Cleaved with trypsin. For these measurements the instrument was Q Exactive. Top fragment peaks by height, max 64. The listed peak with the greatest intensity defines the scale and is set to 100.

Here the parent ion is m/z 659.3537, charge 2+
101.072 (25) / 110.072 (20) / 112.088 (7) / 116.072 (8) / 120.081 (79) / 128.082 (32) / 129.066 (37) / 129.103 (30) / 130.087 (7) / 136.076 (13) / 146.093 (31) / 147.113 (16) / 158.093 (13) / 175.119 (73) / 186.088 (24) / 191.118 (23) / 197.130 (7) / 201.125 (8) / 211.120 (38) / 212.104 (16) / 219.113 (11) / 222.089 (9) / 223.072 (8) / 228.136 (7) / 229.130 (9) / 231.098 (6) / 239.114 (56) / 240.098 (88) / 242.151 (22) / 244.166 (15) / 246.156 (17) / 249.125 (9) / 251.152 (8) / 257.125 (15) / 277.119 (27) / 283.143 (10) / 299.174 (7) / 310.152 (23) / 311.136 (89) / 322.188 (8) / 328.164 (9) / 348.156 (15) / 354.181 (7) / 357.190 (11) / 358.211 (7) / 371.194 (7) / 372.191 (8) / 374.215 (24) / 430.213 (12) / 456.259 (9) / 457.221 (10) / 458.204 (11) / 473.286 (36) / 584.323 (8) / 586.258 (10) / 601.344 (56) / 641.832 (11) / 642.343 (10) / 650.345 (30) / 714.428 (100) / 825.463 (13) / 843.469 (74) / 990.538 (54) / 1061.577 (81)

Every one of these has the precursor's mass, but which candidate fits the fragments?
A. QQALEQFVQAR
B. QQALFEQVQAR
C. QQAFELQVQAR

The answer is C, QQAFELQVQAR. Matched b and y ions stand at 8 for A, 9 for B and 11 for C.

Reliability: fairly confident, 90%
Marked peaks: 101.072 -> a1, 112.088 -> imm. R-NH3, 120.081 -> imm. F, 158.093 -> y1-NH3, 175.119 -> y1, 191.118 -> internal AF-CO, 219.113 -> internal AF, 228.136 -> internal QV, 229.130 -> a2, 239.114 -> b2-H2O, 240.098 -> b2-NH3, 242.151 -> internal LQ, 246.156 -> y2, 249.125 -> internal FE-CO, 257.125 -> b2, 277.119 -> internal FE, 299.174 -> internal VQA, 310.152 -> b3-H2O, 311.136 -> b3-NH3, 328.164 -> b3, 348.156 -> internal AFE, 357.190 -> y3-NH3, 371.194 -> internal ELQ, 374.215 -> y3, 456.259 -> y4-NH3, 457.221 -> b4-H2O, 458.204 -> b4-NH3, 473.286 -> y4, 586.258 -> b5-H2O, 601.344 -> y5, 650.345 -> precursor-H2O^2, 714.428 -> y6, 825.463 -> y7-H2O, 843.469 -> y7, 990.538 -> y8, 1061.577 -> y9